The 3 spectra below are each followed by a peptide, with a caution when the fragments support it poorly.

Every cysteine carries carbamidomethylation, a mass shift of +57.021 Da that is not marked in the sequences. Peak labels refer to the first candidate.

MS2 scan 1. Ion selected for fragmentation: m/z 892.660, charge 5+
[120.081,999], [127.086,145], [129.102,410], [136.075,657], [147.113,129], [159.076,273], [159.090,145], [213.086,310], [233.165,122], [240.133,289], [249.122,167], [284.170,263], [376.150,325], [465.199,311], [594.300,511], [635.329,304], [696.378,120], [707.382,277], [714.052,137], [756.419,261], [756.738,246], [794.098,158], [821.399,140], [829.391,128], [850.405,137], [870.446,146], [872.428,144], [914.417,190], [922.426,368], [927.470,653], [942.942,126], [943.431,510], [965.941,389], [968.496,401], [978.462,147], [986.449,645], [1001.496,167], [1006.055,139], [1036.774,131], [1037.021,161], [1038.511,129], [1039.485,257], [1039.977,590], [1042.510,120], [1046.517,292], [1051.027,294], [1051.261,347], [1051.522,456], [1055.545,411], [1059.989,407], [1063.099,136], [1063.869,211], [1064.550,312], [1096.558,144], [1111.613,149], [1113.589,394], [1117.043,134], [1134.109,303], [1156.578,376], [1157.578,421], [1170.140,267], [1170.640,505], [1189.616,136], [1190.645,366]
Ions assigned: 120.081 imm F, 136.075 imm Y, 927.470 y7, 594.300 y4, 1157.578 y9 M+1, 1055.545 y8, 129.102 y1-H2O, 965.941 y17++, 1156.578 y9, 922.426 y16++, 635.329 y10++, 707.382 y5, 284.170 y2, 1039.485 y18++, 870.446 y6, 1038.511 y8-NH3, 147.113 y1, 829.391 y14++
Candidates, best first:
#1 (+43.01)-ASVGMYLISKYIRKNTDSVVIFSGEGSDELTQGYIYFHK - probable
PTMs: carbamylation on the N-terminus
Calculated mass: 4458.2206 Da
Bonds covered: 13 of 38

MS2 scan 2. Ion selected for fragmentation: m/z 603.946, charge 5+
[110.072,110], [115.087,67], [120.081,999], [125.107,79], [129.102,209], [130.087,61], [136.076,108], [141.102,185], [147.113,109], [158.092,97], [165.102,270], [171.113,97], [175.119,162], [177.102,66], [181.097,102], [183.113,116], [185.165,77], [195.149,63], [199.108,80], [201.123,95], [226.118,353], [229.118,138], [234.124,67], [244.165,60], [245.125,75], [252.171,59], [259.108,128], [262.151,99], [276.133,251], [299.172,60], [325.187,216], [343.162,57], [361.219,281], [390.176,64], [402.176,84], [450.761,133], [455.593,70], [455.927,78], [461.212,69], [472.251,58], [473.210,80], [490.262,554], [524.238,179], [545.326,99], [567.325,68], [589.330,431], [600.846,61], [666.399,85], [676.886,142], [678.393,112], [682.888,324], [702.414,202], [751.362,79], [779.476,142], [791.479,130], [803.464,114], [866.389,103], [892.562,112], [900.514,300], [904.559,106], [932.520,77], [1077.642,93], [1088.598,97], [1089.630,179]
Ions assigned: 120.081 imm F, 490.262 y4, 589.330 y5, 900.514 y8, 361.219 y3, 325.187 internal VPQ, 702.414 y6, 175.119 y1, 450.761 y8++, 803.464 y7, 136.076 imm Y, 262.151 y2, 158.092 y1-NH3, 1088.598 y10, 245.125 y2-NH3, 299.172 internal NAL, 472.251 y4-H2O
Candidates, best first:
#1 (+42.01)-FQNALLVRYTKKVPQVSTPTLVEVSR - possible
#2 FQNALLVRYTK(+42.01)KVPQVSTPTLVEVSR - unlikely
#3 FQNALLVRYTKK(+42.01)VPQVSTPTLVEVSR - unlikely
The fragments leave the site open.

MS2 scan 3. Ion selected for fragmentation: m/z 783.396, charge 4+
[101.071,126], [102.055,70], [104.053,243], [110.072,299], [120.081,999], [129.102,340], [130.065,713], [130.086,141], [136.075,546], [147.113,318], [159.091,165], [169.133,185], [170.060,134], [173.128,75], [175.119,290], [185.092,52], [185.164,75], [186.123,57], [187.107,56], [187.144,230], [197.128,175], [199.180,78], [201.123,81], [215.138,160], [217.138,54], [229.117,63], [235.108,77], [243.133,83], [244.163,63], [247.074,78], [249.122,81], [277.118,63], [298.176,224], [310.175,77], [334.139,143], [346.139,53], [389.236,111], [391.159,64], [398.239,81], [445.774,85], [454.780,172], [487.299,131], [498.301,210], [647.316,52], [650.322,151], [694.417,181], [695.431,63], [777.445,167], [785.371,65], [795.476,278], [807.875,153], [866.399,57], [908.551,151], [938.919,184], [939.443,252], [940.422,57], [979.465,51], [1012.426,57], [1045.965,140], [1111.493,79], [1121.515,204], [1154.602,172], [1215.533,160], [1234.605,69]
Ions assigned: 120.081 imm F, 136.075 imm Y, 129.102 y1-H2O, 147.113 y1, 795.476 b7, 104.053 imm M, 187.144 internal TI-CO, 298.176 b5++, 498.301 b4, 169.133 internal PV-CO, 938.919 y16++, 694.417 b6, 197.128 internal PV, 454.780 b8++, 1154.602 b10, 777.445 b7-H2O, 215.138 internal TI, 1215.533 y10, 807.875 y14++, 908.551 b8, 130.086 y1-NH3, 1045.965 y18++, 101.071 imm Q, 389.236 b7-H2O++, 445.774 b8-H2O++, 201.123 internal VT, 398.239 b7++, 1111.493 y19++, 247.074 internal MD, 310.175 y2, 173.128 internal VT-CO, 102.055 imm E, 391.159 internal FDQ, 229.117 internal DI, 277.118 y4-NH3++, 346.139 internal MDV, 979.465 y17-H2O++
Candidates, best first:
#1 IRDIPVTIMDVFDQSALSTEAKEEMYK at M+1 - probable
PTMs: none
Calculated mass: 3128.5410 Da
Bonds covered: 12 of 26

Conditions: This one is from Homo sapiens. Proteolytic enzyme: trypsin. Note that fragmentation was by HCD.